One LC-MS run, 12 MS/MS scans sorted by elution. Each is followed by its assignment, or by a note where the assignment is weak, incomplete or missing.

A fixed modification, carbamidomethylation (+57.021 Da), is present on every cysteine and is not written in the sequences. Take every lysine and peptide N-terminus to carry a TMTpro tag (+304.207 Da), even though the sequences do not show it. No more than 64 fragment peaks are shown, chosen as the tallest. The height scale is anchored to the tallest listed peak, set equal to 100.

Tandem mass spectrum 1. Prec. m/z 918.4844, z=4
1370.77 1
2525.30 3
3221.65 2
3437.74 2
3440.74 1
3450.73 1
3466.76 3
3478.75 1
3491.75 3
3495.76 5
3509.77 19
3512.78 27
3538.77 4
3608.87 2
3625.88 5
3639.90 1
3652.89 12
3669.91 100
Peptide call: GSPTPSGTRPTAGQAAPPSQQPPKPQEQSR + a sodium ion in place of a proton (+21.982 Da) (site open)
Assignment confidence: weak
Annotated peaks:
1370.77 1 unassigned
2525.30 3 unassigned
3221.65 2 unassigned
3437.74 2 unassigned
3440.74 1 unassigned
3450.73 1 unassigned
3466.76 3 unassigned
3478.75 1 b29-18
3491.75 3 unassigned
3495.76 5 unassigned
3509.77 19 unassigned
3512.78 27 unassigned
3538.77 4 unassigned
3608.87 2 unassigned
3625.88 5 unassigned
3639.90 1 unassigned
3652.89 12 unassigned
3669.91 100 unassigned

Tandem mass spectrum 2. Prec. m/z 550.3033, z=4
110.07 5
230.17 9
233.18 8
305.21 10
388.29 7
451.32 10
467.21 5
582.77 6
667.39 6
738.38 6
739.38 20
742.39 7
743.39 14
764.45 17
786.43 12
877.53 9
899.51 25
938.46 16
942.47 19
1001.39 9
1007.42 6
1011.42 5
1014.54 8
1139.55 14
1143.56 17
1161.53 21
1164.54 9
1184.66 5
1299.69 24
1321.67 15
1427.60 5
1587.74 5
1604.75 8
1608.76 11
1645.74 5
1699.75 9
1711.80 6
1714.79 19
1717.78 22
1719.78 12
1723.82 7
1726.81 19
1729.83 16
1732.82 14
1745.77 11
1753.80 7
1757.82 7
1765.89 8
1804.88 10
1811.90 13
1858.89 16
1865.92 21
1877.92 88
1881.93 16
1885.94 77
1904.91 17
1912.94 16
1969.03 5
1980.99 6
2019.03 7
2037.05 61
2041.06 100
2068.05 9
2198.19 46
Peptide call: SACKEDIPSEK + a sodium ion in place of a proton (+21.982 Da) (site open)
Assignment confidence: weak
Annotated peaks:
110.07 5 unassigned
230.17 9 unassigned
233.18 8 unassigned
305.21 10 tag ion
388.29 7 unassigned
451.32 10 y1
467.21 5 unassigned
582.77 6 unassigned
667.39 6 y3
738.38 6 unassigned
739.38 20 unassigned
742.39 7 unassigned
743.39 14 unassigned
764.45 17 y4
786.43 12 unassigned
877.53 9 y5
899.51 25 unassigned
938.46 16 unassigned
942.47 19 unassigned
1001.39 9 unassigned
1007.42 6 unassigned
1011.42 5 unassigned
1014.54 8 y6
1139.55 14 unassigned
1143.56 17 unassigned
1161.53 21 unassigned
1164.54 9 unassigned
1184.66 5 b5
1299.69 24 unassigned
1321.67 15 b6
1427.60 5 unassigned
1587.74 5 unassigned
1604.75 8 unassigned
1608.76 11 unassigned
1645.74 5 unassigned
1699.75 9 unassigned
1711.80 6 unassigned
1714.79 19 unassigned
1717.78 22 unassigned
1719.78 12 unassigned
1723.82 7 unassigned
1726.81 19 unassigned
1729.83 16 unassigned
1732.82 14 unassigned
1745.77 11 unassigned
1753.80 7 unassigned
1757.82 7 unassigned
1765.89 8 unassigned
1804.88 10 unassigned
1811.90 13 unassigned
1858.89 16 unassigned
1865.92 21 unassigned
1877.92 88 unassigned
1881.93 16 unassigned
1885.94 77 unassigned
1904.91 17 unassigned
1912.94 16 unassigned
1969.03 5 unassigned
1980.99 6 unassigned
2019.03 7 unassigned
2037.05 61 unassigned
2041.06 100 unassigned
2068.05 9 unassigned
2198.19 46 precursor

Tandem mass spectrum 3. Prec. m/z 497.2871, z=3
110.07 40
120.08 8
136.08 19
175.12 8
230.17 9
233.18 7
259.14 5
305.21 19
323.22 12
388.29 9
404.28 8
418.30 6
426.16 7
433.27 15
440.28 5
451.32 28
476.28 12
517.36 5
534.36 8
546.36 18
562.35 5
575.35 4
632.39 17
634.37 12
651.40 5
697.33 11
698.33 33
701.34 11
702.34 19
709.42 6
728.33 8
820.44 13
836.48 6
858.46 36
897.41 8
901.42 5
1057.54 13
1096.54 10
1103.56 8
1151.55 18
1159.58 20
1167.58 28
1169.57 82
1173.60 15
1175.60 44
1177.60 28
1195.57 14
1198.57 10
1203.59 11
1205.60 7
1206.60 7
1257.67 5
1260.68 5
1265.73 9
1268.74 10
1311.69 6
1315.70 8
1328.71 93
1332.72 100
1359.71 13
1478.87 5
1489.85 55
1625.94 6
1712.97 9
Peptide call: VLDGQEAK with a sodium ion in place of a proton (+21.982 Da); the site is not settled
Assignment confidence: weak
Could also be: QLYEAEK picked at isotope +1 - very weak
Another sequence also explains some of the peaks.
Annotated peaks, taking the likeliest candidate:
110.07 40 unassigned
120.08 8 unassigned
136.08 19 unassigned
175.12 8 unassigned
230.17 9 unassigned
233.18 7 unassigned
259.14 5 unassigned
305.21 19 tag ion
323.22 12 unassigned
388.29 9 unassigned
404.28 8 b1
418.30 6 unassigned
426.16 7 unassigned
433.27 15 unassigned
440.28 5 unassigned
451.32 28 y1
476.28 12 unassigned
517.36 5 b2
534.36 8 unassigned
546.36 18 unassigned
562.35 5 unassigned
575.35 4 unassigned
632.39 17 unassigned
634.37 12 y3-17
651.40 5 y3
697.33 11 unassigned
698.33 33 unassigned
701.34 11 unassigned
702.34 19 unassigned
709.42 6 unassigned
728.33 8 unassigned
820.44 13 unassigned
836.48 6 y5
858.46 36 unassigned
897.41 8 unassigned
901.42 5 unassigned
1057.54 13 unassigned
1096.54 10 unassigned
1103.56 8 unassigned
1151.55 18 unassigned
1159.58 20 unassigned
1167.58 28 unassigned
1169.57 82 unassigned
1173.60 15 unassigned
1175.60 44 unassigned
1177.60 28 unassigned
1195.57 14 unassigned
1198.57 10 unassigned
1203.59 11 unassigned
1205.60 7 unassigned
1206.60 7 unassigned
1257.67 5 unassigned
1260.68 5 unassigned
1265.73 9 unassigned
1268.74 10 unassigned
1311.69 6 unassigned
1315.70 8 unassigned
1328.71 93 unassigned
1332.72 100 unassigned
1359.71 13 unassigned
1478.87 5 unassigned
1489.85 55 precursor
1625.94 6 unassigned
1712.97 9 unassigned

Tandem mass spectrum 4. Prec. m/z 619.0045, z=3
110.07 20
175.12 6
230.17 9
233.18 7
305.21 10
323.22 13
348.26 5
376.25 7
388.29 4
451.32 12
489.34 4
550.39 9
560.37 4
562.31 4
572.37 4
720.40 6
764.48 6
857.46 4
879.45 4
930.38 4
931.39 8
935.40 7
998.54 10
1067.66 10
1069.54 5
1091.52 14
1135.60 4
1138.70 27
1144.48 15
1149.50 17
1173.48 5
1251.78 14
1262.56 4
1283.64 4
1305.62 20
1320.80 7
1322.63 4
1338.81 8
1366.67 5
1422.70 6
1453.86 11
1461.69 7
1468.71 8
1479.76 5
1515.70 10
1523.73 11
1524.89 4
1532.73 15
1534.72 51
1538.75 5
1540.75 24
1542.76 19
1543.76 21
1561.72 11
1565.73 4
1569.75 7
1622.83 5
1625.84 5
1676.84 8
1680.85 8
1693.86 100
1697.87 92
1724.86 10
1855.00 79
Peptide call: ALACHPDVDVK with a sodium ion in place of a proton (+21.982 Da); the site is not settled
Assignment confidence: strong
Annotated peaks:
110.07 20 imm(H)
175.12 6 unassigned
230.17 9 unassigned
233.18 7 unassigned
305.21 10 tag ion
323.22 13 unassigned
348.26 5 a1
376.25 7 b1
388.29 4 unassigned
451.32 12 y1
489.34 4 b2
550.39 9 y2
560.37 4 b3
562.31 4 unassigned
572.37 4 unassigned
720.40 6 b4
764.48 6 y4
857.46 4 b5
879.45 4 unassigned
930.38 4 unassigned
931.39 8 unassigned
935.40 7 unassigned
998.54 10 y6
1067.66 10 unassigned
1069.54 5 unassigned
1091.52 14 b7
1135.60 4 y7
1138.70 27 unassigned
1144.48 15 unassigned
1149.50 17 unassigned
1173.48 5 unassigned
1251.78 14 unassigned
1262.56 4 unassigned
1283.64 4 unassigned
1305.62 20 b9
1320.80 7 unassigned
1322.63 4 unassigned
1338.81 8 unassigned
1366.67 5 y9
1422.70 6 unassigned
1453.86 11 unassigned
1461.69 7 unassigned
1468.71 8 unassigned
1479.76 5 y10
1515.70 10 unassigned
1523.73 11 unassigned
1524.89 4 unassigned
1532.73 15 unassigned
1534.72 51 unassigned
1538.75 5 unassigned
1540.75 24 unassigned
1542.76 19 unassigned
1543.76 21 unassigned
1561.72 11 unassigned
1565.73 4 unassigned
1569.75 7 unassigned
1622.83 5 unassigned
1625.84 5 unassigned
1676.84 8 unassigned
1680.85 8 unassigned
1693.86 100 unassigned
1697.87 92 unassigned
1724.86 10 unassigned
1855.00 79 precursor

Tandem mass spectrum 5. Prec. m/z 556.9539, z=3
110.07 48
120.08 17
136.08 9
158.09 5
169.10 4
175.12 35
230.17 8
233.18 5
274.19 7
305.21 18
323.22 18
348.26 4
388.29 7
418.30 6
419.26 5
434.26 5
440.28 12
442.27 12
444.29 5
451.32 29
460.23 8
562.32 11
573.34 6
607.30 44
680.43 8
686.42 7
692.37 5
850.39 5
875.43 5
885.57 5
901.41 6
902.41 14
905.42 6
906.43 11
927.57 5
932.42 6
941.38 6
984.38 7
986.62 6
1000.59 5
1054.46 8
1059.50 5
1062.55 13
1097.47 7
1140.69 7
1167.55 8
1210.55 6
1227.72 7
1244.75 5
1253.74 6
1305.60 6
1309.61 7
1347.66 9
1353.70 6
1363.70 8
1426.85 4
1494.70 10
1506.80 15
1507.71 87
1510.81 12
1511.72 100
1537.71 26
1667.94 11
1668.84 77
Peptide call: HLIEQDFPGMR with a sodium ion in place of a proton (+21.982 Da) (unlocalised)
Assignment confidence: strong
Protein's organism: Rattus norvegicus
Annotated peaks:
110.07 48 imm(H)
120.08 17 imm(F)
136.08 9 unassigned
158.09 5 y1-17
169.10 4 unassigned
175.12 35 y1
230.17 8 unassigned
233.18 5 unassigned
274.19 7 unassigned
305.21 18 tag ion
323.22 18 unassigned
348.26 4 unassigned
388.29 7 unassigned
418.30 6 unassigned
419.26 5 unassigned
434.26 5 unassigned
440.28 12 unassigned
442.27 12 b1
444.29 5 unassigned
451.32 29 unassigned
460.23 8 y4
562.32 11 unassigned
573.34 6 unassigned
607.30 44 y5
680.43 8 unassigned
686.42 7 unassigned
692.37 5 unassigned
850.39 5 y7
875.43 5 unassigned
885.57 5 unassigned
901.41 6 unassigned
902.41 14 unassigned
905.42 6 unassigned
906.43 11 unassigned
927.57 5 unassigned
932.42 6 unassigned
941.38 6 unassigned
984.38 7 y8-17
986.62 6 unassigned
1000.59 5 unassigned
1054.46 8 unassigned
1059.50 5 unassigned
1062.55 13 b6
1097.47 7 y9-17
1140.69 7 unassigned
1167.55 8 unassigned
1210.55 6 y10-17
1227.72 7 unassigned
1244.75 5 unassigned
1253.74 6 unassigned
1305.60 6 unassigned
1309.61 7 unassigned
1347.66 9 unassigned
1353.70 6 unassigned
1363.70 8 b9
1426.85 4 unassigned
1494.70 10 unassigned
1506.80 15 unassigned
1507.71 87 unassigned
1510.81 12 unassigned
1511.72 100 unassigned
1537.71 26 unassigned
1667.94 11 unassigned
1668.84 77 precursor

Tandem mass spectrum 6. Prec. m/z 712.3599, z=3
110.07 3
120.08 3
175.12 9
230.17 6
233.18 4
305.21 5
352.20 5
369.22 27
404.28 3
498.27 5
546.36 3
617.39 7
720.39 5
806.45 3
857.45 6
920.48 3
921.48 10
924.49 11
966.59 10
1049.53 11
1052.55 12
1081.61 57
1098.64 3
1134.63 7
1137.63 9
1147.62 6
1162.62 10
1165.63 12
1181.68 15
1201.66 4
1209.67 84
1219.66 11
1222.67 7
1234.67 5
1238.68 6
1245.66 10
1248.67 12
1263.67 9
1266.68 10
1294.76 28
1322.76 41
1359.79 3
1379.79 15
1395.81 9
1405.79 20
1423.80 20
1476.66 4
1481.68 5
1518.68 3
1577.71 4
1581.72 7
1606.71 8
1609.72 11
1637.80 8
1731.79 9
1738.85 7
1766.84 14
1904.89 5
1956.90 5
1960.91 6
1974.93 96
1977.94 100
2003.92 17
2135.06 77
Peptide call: VAAAPQVWAGCAEEPPR with a sodium ion in place of a proton (+21.982 Da) (unlocalised)
Assignment confidence: very weak
Annotated peaks:
110.07 3 unassigned
120.08 3 unassigned
175.12 9 y1
230.17 6 unassigned
233.18 4 unassigned
305.21 5 tag ion
352.20 5 y3-17
369.22 27 y3
404.28 3 b1
498.27 5 y4
546.36 3 b3
617.39 7 b4
720.39 5 unassigned
806.45 3 unassigned
857.45 6 unassigned
920.48 3 unassigned
921.48 10 unassigned
924.49 11 unassigned
966.59 10 unassigned
1049.53 11 unassigned
1052.55 12 unassigned
1081.61 57 unassigned
1098.64 3 unassigned
1134.63 7 unassigned
1137.63 9 unassigned
1147.62 6 unassigned
1162.62 10 unassigned
1165.63 12 unassigned
1181.68 15 unassigned
1201.66 4 unassigned
1209.67 84 unassigned
1219.66 11 unassigned
1222.67 7 unassigned
1234.67 5 unassigned
1238.68 6 b10-17
1245.66 10 unassigned
1248.67 12 unassigned
1263.67 9 unassigned
1266.68 10 unassigned
1294.76 28 unassigned
1322.76 41 unassigned
1359.79 3 unassigned
1379.79 15 unassigned
1395.81 9 unassigned
1405.79 20 unassigned
1423.80 20 unassigned
1476.66 4 unassigned
1481.68 5 unassigned
1518.68 3 y13
1577.71 4 unassigned
1581.72 7 unassigned
1606.71 8 unassigned
1609.72 11 unassigned
1637.80 8 b13
1731.79 9 y16
1738.85 7 a14
1766.84 14 b14
1904.89 5 unassigned
1956.90 5 unassigned
1960.91 6 unassigned
1974.93 96 unassigned
1977.94 100 unassigned
2003.92 17 unassigned
2135.06 77 precursor

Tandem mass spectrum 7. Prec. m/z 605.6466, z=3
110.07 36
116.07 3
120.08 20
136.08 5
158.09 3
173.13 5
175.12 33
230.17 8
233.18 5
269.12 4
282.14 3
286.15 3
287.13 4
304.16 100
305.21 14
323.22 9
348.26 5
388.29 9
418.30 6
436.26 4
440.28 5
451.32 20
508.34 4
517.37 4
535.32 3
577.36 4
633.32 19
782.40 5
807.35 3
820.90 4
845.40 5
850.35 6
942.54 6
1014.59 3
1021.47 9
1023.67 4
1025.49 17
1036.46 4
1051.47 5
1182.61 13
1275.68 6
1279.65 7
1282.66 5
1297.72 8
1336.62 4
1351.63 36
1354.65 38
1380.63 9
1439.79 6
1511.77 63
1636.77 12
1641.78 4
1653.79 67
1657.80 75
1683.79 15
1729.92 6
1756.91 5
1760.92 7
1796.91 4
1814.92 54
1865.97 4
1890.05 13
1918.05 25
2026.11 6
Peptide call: MVNLSVPDTIDER, carrying a sodium ion in place of a proton (+21.982 Da) at an undetermined site
Assignment confidence: weak
Annotated peaks:
110.07 36 unassigned
116.07 3 unassigned
120.08 20 unassigned
136.08 5 unassigned
158.09 3 y1-17
173.13 5 unassigned
175.12 33 y1
230.17 8 unassigned
233.18 5 unassigned
269.12 4 unassigned
282.14 3 unassigned
286.15 3 y2-18
287.13 4 y2-17
304.16 100 y2
305.21 14 tag ion
323.22 9 unassigned
348.26 5 unassigned
388.29 9 unassigned
418.30 6 unassigned
436.26 4 b1
440.28 5 unassigned
451.32 20 unassigned
508.34 4 unassigned
517.37 4 unassigned
535.32 3 b2
577.36 4 unassigned
633.32 19 y5
782.40 5 unassigned
807.35 3 unassigned
820.90 4 unassigned
845.40 5 unassigned
850.35 6 y7-17
942.54 6 unassigned
1014.59 3 unassigned
1021.47 9 unassigned
1023.67 4 unassigned
1025.49 17 unassigned
1036.46 4 y9-17
1051.47 5 unassigned
1182.61 13 b8
1275.68 6 unassigned
1279.65 7 unassigned
1282.66 5 unassigned
1297.72 8 unassigned
1336.62 4 unassigned
1351.63 36 unassigned
1354.65 38 unassigned
1380.63 9 unassigned
1439.79 6 unassigned
1511.77 63 b11
1636.77 12 unassigned
1641.78 4 unassigned
1653.79 67 unassigned
1657.80 75 unassigned
1683.79 15 unassigned
1729.92 6 unassigned
1756.91 5 unassigned
1760.92 7 unassigned
1796.91 4 unassigned
1814.92 54 precursor
1865.97 4 unassigned
1890.05 13 unassigned
1918.05 25 unassigned
2026.11 6 unassigned

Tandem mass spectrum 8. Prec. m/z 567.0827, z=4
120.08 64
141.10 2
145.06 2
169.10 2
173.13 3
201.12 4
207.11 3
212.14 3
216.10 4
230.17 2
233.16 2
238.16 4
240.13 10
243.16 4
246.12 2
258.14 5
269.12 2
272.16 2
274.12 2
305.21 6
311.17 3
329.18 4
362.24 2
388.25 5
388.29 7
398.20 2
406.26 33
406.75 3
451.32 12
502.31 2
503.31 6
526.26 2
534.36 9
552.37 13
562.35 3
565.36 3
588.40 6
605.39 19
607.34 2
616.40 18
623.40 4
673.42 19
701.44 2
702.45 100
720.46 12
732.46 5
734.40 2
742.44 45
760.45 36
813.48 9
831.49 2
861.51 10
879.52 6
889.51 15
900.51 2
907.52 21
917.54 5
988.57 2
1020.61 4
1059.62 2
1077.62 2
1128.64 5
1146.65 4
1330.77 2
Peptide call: no reliable match

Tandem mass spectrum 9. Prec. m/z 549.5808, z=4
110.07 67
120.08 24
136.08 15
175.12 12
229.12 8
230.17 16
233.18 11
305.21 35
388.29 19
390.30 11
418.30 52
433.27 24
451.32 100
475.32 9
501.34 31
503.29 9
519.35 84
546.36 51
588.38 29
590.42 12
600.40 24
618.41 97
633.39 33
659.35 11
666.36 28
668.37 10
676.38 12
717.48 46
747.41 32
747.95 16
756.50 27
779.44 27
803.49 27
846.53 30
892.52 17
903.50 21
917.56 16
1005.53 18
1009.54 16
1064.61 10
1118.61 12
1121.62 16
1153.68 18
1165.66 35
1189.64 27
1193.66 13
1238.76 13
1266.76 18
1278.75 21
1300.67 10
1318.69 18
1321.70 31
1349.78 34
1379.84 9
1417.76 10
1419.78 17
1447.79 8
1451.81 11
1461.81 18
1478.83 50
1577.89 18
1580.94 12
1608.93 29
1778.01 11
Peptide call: not identified

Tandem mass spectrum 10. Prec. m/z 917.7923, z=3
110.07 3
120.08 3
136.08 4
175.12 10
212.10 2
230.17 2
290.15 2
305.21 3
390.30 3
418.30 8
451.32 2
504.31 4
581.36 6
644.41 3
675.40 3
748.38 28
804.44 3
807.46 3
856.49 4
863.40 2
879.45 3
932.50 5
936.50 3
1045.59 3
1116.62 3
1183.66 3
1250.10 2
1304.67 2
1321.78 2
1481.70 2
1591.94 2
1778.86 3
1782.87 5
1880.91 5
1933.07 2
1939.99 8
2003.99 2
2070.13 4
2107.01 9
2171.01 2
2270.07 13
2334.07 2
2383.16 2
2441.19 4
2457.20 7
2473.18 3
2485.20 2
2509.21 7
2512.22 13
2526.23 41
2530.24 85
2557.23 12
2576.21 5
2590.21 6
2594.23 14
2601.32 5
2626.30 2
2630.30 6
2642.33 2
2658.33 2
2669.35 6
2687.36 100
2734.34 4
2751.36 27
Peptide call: IYPEEM[+15.9949]IQTGISAIDGMNSIAR + a sodium ion in place of a proton (+21.982 Da) (site open)
Assignment confidence: weak
Annotated peaks:
110.07 3 unassigned
120.08 3 unassigned
136.08 4 imm(Y)
175.12 10 y1
212.10 2 unassigned
230.17 2 unassigned
290.15 2 unassigned
305.21 3 tag ion
390.30 3 a1
418.30 8 b1
451.32 2 unassigned
504.31 4 unassigned
581.36 6 b2
644.41 3 unassigned
675.40 3 unassigned
748.38 28 y7
804.44 3 unassigned
807.46 3 b4
856.49 4 unassigned
863.40 2 y8
879.45 3 unassigned
932.50 5 unassigned
936.50 3 unassigned
1045.59 3 unassigned
1116.62 3 unassigned
1183.66 3 unassigned
1250.10 2 unassigned
1304.67 2 y13
1321.78 2 unassigned
1481.70 2 unassigned
1591.94 2 unassigned
1778.86 3 unassigned
1782.87 5 unassigned
1880.91 5 y18-64
1933.07 2 unassigned
1939.99 8 b15-64
2003.99 2 b15
2070.13 4 unassigned
2107.01 9 y20-64
2171.01 2 y20
2270.07 13 y21-64
2334.07 2 y21
2383.16 2 unassigned
2441.19 4 unassigned
2457.20 7 unassigned
2473.18 3 unassigned
2485.20 2 unassigned
2509.21 7 unassigned
2512.22 13 unassigned
2526.23 41 unassigned
2530.24 85 unassigned
2557.23 12 unassigned
2576.21 5 unassigned
2590.21 6 unassigned
2594.23 14 unassigned
2601.32 5 unassigned
2626.30 2 unassigned
2630.30 6 unassigned
2642.33 2 unassigned
2658.33 2 unassigned
2669.35 6 unassigned
2687.36 100 unassigned
2734.34 4 unassigned
2751.36 27 precursor

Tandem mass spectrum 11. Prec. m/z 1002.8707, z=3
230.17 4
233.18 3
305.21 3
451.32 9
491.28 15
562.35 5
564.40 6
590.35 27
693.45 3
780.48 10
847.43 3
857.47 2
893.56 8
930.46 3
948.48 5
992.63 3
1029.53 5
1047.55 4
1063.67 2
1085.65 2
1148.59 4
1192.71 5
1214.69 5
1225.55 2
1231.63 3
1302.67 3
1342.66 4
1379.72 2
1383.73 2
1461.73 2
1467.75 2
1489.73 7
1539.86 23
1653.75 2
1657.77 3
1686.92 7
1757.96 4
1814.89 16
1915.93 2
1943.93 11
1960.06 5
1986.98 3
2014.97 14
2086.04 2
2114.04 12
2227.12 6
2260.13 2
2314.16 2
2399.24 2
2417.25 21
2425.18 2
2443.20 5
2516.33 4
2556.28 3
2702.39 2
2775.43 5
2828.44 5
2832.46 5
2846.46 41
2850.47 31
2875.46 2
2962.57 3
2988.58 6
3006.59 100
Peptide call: GEVPCTVTTAFPLDEAVLSELK with a sodium ion in place of a proton (+21.982 Da) (unlocalised)
Assignment confidence: strong
Annotated peaks:
230.17 4 unassigned
233.18 3 unassigned
305.21 3 tag ion
451.32 9 y1
491.28 15 b2
562.35 5 a3
564.40 6 y2
590.35 27 b3
693.45 3 y3
780.48 10 y4
847.43 3 b5
857.47 2 unassigned
893.56 8 y5
930.46 3 b6-18
948.48 5 b6
992.63 3 y6
1029.53 5 b7-18
1047.55 4 b7
1063.67 2 y7
1085.65 2 unassigned
1148.59 4 b8
1192.71 5 y8
1214.69 5 unassigned
1225.55 2 unassigned
1231.63 3 b9-18
1302.67 3 b10-18
1342.66 4 unassigned
1379.72 2 unassigned
1383.73 2 unassigned
1461.73 2 unassigned
1467.75 2 b11
1489.73 7 unassigned
1539.86 23 y11
1653.75 2 unassigned
1657.77 3 unassigned
1686.92 7 y12
1757.96 4 y13
1814.89 16 b14
1915.93 2 a15
1943.93 11 b15
1960.06 5 y15
1986.98 3 a16
2014.97 14 b16
2086.04 2 a17
2114.04 12 b17
2227.12 6 b18
2260.13 2 unassigned
2314.16 2 b19
2399.24 2 y19-18
2417.25 21 y19
2425.18 2 b20-18
2443.20 5 b20
2516.33 4 y20
2556.28 3 b21
2702.39 2 unassigned
2775.43 5 unassigned
2828.44 5 unassigned
2832.46 5 unassigned
2846.46 41 unassigned
2850.47 31 unassigned
2875.46 2 unassigned
2962.57 3 unassigned
2988.58 6 unassigned
3006.59 100 precursor

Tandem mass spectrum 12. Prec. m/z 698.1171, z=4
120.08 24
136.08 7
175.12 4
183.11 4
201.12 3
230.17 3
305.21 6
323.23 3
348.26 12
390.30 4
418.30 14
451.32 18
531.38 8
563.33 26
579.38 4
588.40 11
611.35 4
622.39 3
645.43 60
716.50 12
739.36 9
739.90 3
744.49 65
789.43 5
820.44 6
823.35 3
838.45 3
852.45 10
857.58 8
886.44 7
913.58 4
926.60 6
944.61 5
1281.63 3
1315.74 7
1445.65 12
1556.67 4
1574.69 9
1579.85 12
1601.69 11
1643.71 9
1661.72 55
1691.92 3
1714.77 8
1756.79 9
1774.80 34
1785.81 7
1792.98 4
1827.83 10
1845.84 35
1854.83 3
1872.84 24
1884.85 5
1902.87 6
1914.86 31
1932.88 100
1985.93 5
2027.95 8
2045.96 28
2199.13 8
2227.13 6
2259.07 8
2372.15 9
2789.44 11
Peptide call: ILGGVISAISEAAAQYNPEPPPPR plus a calcium ion in place of two protons (+37.947 Da), site not determined
Assignment confidence: strong
Annotated peaks:
120.08 24 unassigned
136.08 7 imm(Y)
175.12 4 y1
183.11 4 IS-18 internal
201.12 3 IS internal
230.17 3 unassigned
305.21 6 tag ion
323.23 3 unassigned
348.26 12 unassigned
390.30 4 a1
418.30 14 b1
451.32 18 unassigned
531.38 8 b2
563.33 26 y5
579.38 4 unassigned
588.40 11 b3
611.35 4 unassigned
622.39 3 unassigned
645.43 60 b4
716.50 12 a5
739.36 9 unassigned
739.90 3 unassigned
744.49 65 b5
789.43 5 y7
820.44 6 unassigned
823.35 3 unassigned
838.45 3 unassigned
852.45 10 unassigned
857.58 8 b6
886.44 7 y8-17
913.58 4 unassigned
926.60 6 b7-18
944.61 5 b7
1281.63 3 unassigned
1315.74 7 unassigned
1445.65 12 unassigned
1556.67 4 y14-18
1574.69 9 y14
1579.85 12 unassigned
1601.69 11 unassigned
1643.71 9 y15-18
1661.72 55 y15
1691.92 3 unassigned
1714.77 8 unassigned
1756.79 9 y16-18
1774.80 34 y16
1785.81 7 unassigned
1792.98 4 unassigned
1827.83 10 y17-18
1845.84 35 y17
1854.83 3 unassigned
1872.84 24 unassigned
1884.85 5 unassigned
1902.87 6 unassigned
1914.86 31 y18-18
1932.88 100 y18
1985.93 5 unassigned
2027.95 8 y19-18
2045.96 28 y19
2199.13 8 a19
2227.13 6 b19
2259.07 8 y22
2372.15 9 y23
2789.44 11 precursor

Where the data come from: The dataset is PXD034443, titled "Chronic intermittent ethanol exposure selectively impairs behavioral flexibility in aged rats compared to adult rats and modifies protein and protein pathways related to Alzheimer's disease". The sample analysed here came from Rattus norvegicus. Sample conditions: material: hippocampus; time: aged (70 weeks old at start); tmt mix: ethanol gavage and water gavage rats; fraction: 24. The peptides result from digestion with trypsin. The instrument in this experiment was Q Exactive HF.